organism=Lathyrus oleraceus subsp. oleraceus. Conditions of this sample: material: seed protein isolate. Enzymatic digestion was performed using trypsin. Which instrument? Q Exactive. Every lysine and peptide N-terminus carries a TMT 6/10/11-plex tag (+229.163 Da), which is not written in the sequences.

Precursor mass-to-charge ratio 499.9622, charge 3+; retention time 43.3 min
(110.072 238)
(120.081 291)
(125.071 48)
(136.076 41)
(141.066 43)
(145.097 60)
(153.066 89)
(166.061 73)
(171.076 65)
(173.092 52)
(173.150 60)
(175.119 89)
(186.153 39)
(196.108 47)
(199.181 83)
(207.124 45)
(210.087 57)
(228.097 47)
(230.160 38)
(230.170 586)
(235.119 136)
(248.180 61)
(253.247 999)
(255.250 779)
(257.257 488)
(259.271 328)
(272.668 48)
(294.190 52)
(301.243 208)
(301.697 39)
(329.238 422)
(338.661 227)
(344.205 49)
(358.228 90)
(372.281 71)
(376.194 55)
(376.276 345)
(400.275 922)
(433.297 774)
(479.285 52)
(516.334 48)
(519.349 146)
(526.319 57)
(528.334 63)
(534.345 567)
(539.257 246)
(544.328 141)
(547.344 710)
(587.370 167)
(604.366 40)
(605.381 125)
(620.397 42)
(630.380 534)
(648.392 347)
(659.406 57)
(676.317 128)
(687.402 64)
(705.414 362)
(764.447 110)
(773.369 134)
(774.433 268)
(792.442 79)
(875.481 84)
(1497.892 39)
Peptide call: VAFTGSTATGK
P(correct): 0.99
Also possible: none found
Modifications: only the fixed ones; Elemental formula: C61[13C]8H114N14[15N]2O20; Mass error: +2.9 ppm; Bonds covered: 10 of 10; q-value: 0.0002; Order not fixed by the main ion series: none
Fragment matches: b2 400.275 | y2 433.297 | b3 547.344 | intact tag 230.170 | y3 534.345 | b4-H2O 630.380 | b1 329.238 | b5 705.414 | b4 648.392 | y1 376.276 | imm F 120.081 | b6-H2O 774.433 | a1 301.243 | y4-H2O 587.370 | a3 519.349 | y4 605.381 | a6 764.447 | b7-H2O 875.481 | b6 792.442 | a2 372.281 | b5-H2O 687.402 | internal-TA-CO 145.097 | internal-TA 173.092 | y4-H2O 2+ 294.190 | y3-H2O 516.334 | a4 620.397